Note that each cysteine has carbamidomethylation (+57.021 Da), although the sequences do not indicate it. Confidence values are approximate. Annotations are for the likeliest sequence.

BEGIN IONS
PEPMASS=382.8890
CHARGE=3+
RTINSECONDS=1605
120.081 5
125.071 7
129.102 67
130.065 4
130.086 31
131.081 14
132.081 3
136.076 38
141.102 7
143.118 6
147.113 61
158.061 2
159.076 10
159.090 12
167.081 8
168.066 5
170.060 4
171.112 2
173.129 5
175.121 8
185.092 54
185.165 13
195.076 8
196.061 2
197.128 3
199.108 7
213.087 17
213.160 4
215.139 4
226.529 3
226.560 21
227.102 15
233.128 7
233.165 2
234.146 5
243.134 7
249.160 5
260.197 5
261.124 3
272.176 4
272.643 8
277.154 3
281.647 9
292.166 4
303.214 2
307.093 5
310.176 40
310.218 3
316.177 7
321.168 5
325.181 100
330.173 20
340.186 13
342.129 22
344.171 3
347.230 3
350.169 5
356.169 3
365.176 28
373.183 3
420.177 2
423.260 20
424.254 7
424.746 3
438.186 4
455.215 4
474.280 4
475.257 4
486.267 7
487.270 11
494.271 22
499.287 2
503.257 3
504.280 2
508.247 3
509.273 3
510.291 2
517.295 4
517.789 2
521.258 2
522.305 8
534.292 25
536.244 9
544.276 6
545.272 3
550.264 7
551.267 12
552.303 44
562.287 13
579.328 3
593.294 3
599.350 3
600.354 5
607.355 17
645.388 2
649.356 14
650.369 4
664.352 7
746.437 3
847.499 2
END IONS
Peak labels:
147.113,y1
260.197,y2
517.295,y4
645.388,y5
746.437,y6
847.499,y7
424.254,y7^2
129.102,y1-H2O
130.086,y1-NH3
499.287,y4-H2O
272.176,a2
159.090,imm W
Sequences that fit:
1. IWTTKEQLK (highly likely, 90%)
Modified residues: none | Explained intensity: 19% | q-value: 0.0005 | Source protein: Large ribosomal subunit protein bL31 (rpmE, H9UAL5) | Protein positions: 24-32 | Precursor neutral mass: 1145.645 Da

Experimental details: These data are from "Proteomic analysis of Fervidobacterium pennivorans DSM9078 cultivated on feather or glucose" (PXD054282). This one is from Fervidobacterium pennivorans DSM 9078. Recorded for this sample: strain: DSM 9078; genome: CP003260. Proteins were cut into peptides with trypsin. Instrument for these spectra: Orbitrap Exploris 480.